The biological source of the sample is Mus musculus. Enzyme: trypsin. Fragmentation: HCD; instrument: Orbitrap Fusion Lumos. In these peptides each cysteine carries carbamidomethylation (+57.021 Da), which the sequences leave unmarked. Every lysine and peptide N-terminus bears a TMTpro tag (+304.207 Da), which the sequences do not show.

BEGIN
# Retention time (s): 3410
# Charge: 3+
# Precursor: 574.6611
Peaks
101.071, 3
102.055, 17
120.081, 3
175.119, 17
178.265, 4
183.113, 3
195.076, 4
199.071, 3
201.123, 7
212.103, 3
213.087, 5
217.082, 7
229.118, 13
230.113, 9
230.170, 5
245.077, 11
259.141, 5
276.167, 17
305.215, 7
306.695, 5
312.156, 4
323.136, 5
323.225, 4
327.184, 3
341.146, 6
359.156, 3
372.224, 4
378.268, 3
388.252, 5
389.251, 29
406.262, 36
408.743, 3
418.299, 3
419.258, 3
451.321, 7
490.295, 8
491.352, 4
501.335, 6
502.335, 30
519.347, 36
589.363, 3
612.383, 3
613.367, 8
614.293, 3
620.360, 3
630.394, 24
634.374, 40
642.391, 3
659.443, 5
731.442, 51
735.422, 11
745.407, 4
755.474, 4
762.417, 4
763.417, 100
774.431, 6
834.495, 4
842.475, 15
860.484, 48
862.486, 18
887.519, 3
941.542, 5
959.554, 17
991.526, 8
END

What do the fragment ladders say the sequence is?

The precursor appears at m/z 574.6611 with charge 3+; its neutral mass is 1720.961 Da.

y series (read from the C-terminus; start 19.018, water plus a proton):
y1 175.119: +156.101 = R
y2 276.167: +101.048 = T
y3 389.251: +113.084 = L/I
y4 502.335: +113.084 = L/I
y5 630.394: +128.059 = Q
y6 731.442: +101.048 = T
y7 860.484: +129.042 = E
y8 959.554: +99.070 = V
What remains between the final y ion and the whole peptide (MH+)? 762.41 = a gap, not read here

b fragments, read from the N-terminus, starting with one proton (1.007):
b1 406.262: +405.255 = T with the terminal +304.21
b2 519.347: +113.085 = L/I
b3 634.374: +115.027 = a gap consistent with D
b4 763.417: +129.043 = E
b5 862.486: +99.069 = V
b6 991.526: +129.040 = E

From these steps alone: TL<gap 115.027>EVETQLLTR. L stands for leucine or isoleucine, which have the same mass.

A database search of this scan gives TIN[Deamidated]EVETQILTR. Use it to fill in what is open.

115.027: N[Deamidated], 115.027 by calculation
Peptide mass: 1720.953 Da (calculated).

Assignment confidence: 0.99
Ions assigned: 101.071 = immonium Q | 102.055 = immonium E | 175.119 = y1 | 201.123 = internal-IN[Deamidated]-CO | 212.103 = internal-TQ-H2O | 217.082 = internal-N[Deamidated]E-CO | 229.118 = internal-IN[Deamidated] | 230.113 = internal-TQ | 245.077 = internal-N[Deamidated]E | 259.141 = y2-NH3 | 276.167 = y2 | 305.215 = whole tag | 306.695 = y5-H2O++ | 341.146 = internal-ETQ-H2O | 359.156 = internal-ETQ | 372.224 = y3-NH3 | 378.268 = a1 | 389.251 = y3 | 406.262 = b1 | 491.352 = a2 | 501.335 = b2-H2O | 502.335 = y4 | 519.347 = b2 | 612.383 = y5-H2O | 613.367 = y5-NH3 | 630.394 = y5 | 634.374 = b3 | 731.442 = y6 | 735.422 = a4 | 745.407 = b4-H2O | 763.417 = b4 | 834.495 = a5 | 842.475 = y7-H2O | 860.484 = y7 | 862.486 = b5 | 941.542 = y8-H2O | 959.554 = y8 | 991.526 = b6